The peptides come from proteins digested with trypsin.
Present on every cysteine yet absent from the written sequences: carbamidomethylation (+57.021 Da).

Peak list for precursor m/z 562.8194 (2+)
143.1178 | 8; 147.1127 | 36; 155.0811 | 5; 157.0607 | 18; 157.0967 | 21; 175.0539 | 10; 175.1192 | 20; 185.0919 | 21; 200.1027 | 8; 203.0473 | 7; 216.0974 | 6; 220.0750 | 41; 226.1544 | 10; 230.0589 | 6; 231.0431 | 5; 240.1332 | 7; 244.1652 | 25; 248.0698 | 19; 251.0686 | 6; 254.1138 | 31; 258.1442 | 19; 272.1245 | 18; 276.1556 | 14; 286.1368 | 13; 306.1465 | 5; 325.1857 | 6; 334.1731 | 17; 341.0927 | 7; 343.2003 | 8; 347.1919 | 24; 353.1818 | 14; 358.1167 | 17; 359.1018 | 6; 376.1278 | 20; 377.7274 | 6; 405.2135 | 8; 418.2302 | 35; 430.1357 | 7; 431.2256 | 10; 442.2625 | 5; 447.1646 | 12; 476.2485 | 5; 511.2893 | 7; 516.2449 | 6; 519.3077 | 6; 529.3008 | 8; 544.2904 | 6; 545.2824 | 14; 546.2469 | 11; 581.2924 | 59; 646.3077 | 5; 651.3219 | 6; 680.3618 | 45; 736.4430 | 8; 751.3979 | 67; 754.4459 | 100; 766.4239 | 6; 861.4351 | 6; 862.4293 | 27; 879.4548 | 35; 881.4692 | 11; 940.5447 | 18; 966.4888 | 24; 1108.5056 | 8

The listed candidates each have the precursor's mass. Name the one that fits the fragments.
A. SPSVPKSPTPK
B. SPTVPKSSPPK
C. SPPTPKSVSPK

A.

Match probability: 0.99
Peak annotations: 147.1127 -> y1, 244.1652 -> y2, 442.2625 -> y4, 529.3008 -> y5, 754.4459 -> y7, 377.7274 -> y7++, 940.5447 -> y9, 519.3077 -> y10++, 185.0919 -> b2, 272.1245 -> b3, 881.4692 -> b9, 226.1544 -> y2-H2O, 511.2893 -> y5-H2O, 736.4430 -> y7-H2O, 254.1138 -> b3-H2O, 353.1818 -> b4-H2O, 157.0967 -> a2, 286.1368 -> internal SPT
Probably co-isolated: CSQAVYAAEK [z=2] - 248.0698 -> b2, 276.1556 -> y2, 347.1919 -> y3, 376.1278 -> b3, 418.2302 -> y4, 447.1646 -> b4, 581.2924 -> y5, 680.3618 -> y6, 751.3979 -> y7, 879.4548 -> y8, 966.4888 -> y9